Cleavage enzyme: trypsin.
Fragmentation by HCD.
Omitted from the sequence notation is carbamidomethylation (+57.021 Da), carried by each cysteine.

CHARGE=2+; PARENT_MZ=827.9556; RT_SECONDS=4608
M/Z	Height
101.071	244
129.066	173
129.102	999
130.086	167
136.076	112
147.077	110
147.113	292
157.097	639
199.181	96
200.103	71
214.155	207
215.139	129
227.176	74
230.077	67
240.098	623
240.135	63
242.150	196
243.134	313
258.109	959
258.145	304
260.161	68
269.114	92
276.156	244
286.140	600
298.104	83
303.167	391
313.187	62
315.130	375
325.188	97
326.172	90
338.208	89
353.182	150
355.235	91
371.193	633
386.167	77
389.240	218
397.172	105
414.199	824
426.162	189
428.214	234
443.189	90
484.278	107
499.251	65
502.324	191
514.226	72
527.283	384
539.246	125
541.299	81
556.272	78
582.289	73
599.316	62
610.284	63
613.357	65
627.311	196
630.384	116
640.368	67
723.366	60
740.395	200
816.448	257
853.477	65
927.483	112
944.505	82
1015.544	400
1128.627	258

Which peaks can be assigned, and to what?
101.071 imm Q
129.102 a1
130.086 y1-NH3
147.113 y1
157.097 b1
199.181 internal-II-CO
200.103 internal-AQ
214.155 internal-QI-CO
215.139 internal-IE-CO
227.176 internal-II
240.098 internal-EQ-H2O
242.150 internal-QI
243.134 internal-IE
258.109 internal-EQ
258.145 a2
276.156 y2
286.140 b2
313.187 internal-IAQ
315.130 internal-QGE
353.182 internal-EQI-H2O
355.235 internal-QII
371.193 internal-EQI
386.167 internal-AQGE
389.240 y3
397.172 b3-NH3
414.199 b3
428.214 internal-GEQL
443.189 internal-QGEQ
484.278 internal-EQII
502.324 y4
527.283 b4
613.357 y5-NH3
630.384 y5
640.368 b5
816.448 y7
927.483 y8-NH3
944.505 y8
1015.544 y9
1128.627 y10

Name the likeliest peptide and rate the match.
1. [Carbamyl]-IEQIIAQGEQLIEK [secure]

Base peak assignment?
At m/z 129.102 the ion is a1, which denotes the first residue (I), charge 1+, minus CO.